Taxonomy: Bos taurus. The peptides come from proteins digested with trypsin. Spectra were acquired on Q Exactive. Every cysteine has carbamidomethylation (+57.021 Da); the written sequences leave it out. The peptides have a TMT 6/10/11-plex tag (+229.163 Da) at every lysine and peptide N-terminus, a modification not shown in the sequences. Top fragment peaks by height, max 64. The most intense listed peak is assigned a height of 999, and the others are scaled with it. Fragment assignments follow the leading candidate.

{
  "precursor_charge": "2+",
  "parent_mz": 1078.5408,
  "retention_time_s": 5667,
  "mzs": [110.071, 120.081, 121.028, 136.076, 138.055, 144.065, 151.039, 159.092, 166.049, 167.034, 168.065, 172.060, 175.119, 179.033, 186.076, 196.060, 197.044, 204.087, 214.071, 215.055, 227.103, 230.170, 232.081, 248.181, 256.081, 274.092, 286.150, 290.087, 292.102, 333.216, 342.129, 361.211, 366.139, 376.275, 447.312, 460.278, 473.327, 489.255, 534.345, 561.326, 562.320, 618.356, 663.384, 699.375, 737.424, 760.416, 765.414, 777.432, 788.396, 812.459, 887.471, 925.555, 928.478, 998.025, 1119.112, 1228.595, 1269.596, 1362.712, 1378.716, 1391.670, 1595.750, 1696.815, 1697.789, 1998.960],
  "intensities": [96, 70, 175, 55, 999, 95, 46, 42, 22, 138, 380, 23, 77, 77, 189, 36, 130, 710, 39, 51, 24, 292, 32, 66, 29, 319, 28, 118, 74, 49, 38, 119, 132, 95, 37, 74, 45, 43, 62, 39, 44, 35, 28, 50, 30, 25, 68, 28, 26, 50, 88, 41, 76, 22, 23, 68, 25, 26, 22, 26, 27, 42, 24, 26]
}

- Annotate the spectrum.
  immonium F (120.08), immonium Y (136.08), immonium W (159.09), y1 (175.12), tag ion (230.17), y2-NH3 (286.15), a1 (333.22), b1 (361.21), b2 (460.28), y3 (489.26), b3 (561.33), a5 (737.42), b5 (765.41), y6 (788.40), y7 (887.47), b6 (928.48), y10 (1228.60), b9 (1269.60), y13 (1595.75)

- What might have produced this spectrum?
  {"MVTGFYPEDVAVEWQR": "secure, 99%"}